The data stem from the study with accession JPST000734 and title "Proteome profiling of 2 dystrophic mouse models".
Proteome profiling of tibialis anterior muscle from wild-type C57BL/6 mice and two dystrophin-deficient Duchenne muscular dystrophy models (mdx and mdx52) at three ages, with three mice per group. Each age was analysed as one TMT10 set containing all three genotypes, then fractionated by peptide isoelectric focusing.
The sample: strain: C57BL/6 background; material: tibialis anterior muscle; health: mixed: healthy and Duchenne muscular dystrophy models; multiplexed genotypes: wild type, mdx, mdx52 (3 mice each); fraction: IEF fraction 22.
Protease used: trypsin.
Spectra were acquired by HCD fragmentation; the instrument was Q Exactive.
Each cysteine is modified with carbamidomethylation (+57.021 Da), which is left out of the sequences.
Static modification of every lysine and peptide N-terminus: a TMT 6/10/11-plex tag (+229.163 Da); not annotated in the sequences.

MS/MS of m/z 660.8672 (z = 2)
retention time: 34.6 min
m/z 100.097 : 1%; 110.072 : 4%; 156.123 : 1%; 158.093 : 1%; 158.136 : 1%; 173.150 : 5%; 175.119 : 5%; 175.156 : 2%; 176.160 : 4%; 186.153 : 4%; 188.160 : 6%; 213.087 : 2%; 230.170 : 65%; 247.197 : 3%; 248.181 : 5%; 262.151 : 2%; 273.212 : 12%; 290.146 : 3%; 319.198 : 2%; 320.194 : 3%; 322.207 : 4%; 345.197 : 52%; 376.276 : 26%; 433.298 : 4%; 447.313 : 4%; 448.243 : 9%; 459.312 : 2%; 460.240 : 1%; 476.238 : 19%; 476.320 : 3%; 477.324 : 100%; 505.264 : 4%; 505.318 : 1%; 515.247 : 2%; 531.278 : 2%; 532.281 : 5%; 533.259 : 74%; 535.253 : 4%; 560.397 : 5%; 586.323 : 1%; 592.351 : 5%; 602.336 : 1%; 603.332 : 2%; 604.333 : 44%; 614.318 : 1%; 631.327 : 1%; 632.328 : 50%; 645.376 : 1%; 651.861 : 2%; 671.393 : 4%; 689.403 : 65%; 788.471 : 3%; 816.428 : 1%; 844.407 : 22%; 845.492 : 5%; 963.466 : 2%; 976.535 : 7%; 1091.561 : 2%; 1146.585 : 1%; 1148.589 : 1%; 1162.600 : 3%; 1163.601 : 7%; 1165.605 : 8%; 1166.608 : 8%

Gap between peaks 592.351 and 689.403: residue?
Taking the difference yields 97.052, in agreement with proline (P), residue mass 97.053.

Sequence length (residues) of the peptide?
The peptide has 8 residues.

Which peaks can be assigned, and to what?
376.276 y1 +K
477.324 y2 +T
592.351 y3 +D
689.403 y4 +P
788.471 y5 +V
845.492 y6 +G
976.535 y7 +M
345.197 b1 +D
476.238 b2 +M
533.259 b3 +G
632.328 b4 +V
844.407 b6 +PD
459.312 y2-H2O
671.393 y4-H2O
515.247 b3-H2O
614.318 b4-H2O
448.243 a2
505.264 a3
604.333 a4
651.861 precursor-H2O++
213.087 internal PD
230.170 cleaved tag

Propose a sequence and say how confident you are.
DMGVPDTK
Conf.: 0.99
Next best: none